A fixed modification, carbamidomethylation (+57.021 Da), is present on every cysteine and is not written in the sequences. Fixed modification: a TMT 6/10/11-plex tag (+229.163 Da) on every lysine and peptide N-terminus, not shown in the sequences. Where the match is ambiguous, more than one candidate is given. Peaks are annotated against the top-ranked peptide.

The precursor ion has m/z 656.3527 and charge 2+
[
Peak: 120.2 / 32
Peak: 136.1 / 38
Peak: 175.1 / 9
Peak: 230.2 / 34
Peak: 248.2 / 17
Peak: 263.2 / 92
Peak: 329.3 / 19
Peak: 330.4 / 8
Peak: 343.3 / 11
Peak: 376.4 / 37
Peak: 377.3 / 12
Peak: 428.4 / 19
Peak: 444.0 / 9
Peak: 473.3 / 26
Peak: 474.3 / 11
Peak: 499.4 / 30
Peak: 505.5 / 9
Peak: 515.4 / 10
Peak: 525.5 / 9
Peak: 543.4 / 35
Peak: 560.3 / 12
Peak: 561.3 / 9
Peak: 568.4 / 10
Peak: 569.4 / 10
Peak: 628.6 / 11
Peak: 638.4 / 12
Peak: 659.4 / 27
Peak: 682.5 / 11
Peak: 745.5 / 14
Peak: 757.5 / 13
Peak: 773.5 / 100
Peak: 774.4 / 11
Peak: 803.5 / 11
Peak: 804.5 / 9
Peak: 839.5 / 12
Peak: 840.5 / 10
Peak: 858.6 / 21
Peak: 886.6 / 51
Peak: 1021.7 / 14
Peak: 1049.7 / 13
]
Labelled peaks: 263.2 y2; 329.3 b1; 428.4 b2; 499.4 b3; 659.4 b4; 773.5 b5; 886.6 b6; 1049.7 b7; 745.5 a5; 858.6 a6; 120.2 Imm-F; 136.1 Imm-Y; 774.4 b5 isotope
Best hit: VVACNLYPF
Reliability: 0.99
Next best: none
Mods: only the fixed ones
Molecular formula: C59[13C]4H95N12[15N]O15S
Calculated monoisotopic mass: 1310.6896 Da
Intensity explained: 55%
Cleavages seen: 7 of 8
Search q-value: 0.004
Source protein: Bifunctional purine biosynthesis protein ATIC (ATIC, P31939)
Protein positions: 98-106

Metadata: Organism of origin: Homo sapiens. Peptides were generated by digestion with trypsin. For these measurements the instrument was Orbitrap Fusion and fragmentation was done by HCD. Fragment tolerance: 0.5 m/z.